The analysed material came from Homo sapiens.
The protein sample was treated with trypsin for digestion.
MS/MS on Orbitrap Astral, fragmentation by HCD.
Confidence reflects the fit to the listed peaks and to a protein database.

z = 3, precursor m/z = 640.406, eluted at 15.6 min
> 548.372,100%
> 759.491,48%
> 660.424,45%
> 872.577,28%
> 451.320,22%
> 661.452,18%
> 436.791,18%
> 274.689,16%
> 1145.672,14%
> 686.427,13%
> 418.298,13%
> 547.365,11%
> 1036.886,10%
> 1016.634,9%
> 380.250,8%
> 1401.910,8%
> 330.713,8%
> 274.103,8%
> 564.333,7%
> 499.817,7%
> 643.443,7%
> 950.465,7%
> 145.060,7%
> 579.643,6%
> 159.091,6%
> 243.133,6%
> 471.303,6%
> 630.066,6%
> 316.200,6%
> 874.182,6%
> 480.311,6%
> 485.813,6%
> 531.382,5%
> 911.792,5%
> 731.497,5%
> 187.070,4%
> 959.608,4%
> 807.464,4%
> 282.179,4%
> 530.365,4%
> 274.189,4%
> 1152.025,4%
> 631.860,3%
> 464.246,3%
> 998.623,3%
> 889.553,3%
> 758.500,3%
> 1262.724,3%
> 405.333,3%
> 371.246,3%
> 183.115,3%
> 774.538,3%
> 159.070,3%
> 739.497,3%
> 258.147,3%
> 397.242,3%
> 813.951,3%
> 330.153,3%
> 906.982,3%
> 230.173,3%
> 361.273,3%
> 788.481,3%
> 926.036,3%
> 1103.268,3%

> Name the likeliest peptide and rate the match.
(tmtpro)-LLEVLSGEILPK(tmtpro), confident

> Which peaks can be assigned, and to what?
SG internal at 145.060, GE internal at 187.070, LE internal at 243.133, SGE internal at 274.103, y2++ at 274.689, b1+ at 418.298, y1+ at 451.320, y2-H2O+ at 530.365, b2+ at 531.382, y2+ at 548.372, y3-H2O+ at 643.443, b3+ at 660.424, y3+ at 661.452, a4+ at 731.497, b4+ at 759.491, y4+ at 774.538, b5+ at 872.577, b6+ at 959.608, b7-H2O+ at 998.623, b7+ at 1016.634, b8+ at 1145.672

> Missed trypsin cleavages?
No missed sites.

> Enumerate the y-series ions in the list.
y1, y2, y3 and y4.

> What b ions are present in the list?
b1, b2, b3, b4, b5, b6, b7 and b8.

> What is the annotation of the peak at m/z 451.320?
What appears at m/z 451.320 is y1+, namely the last residue (K), charge 1+.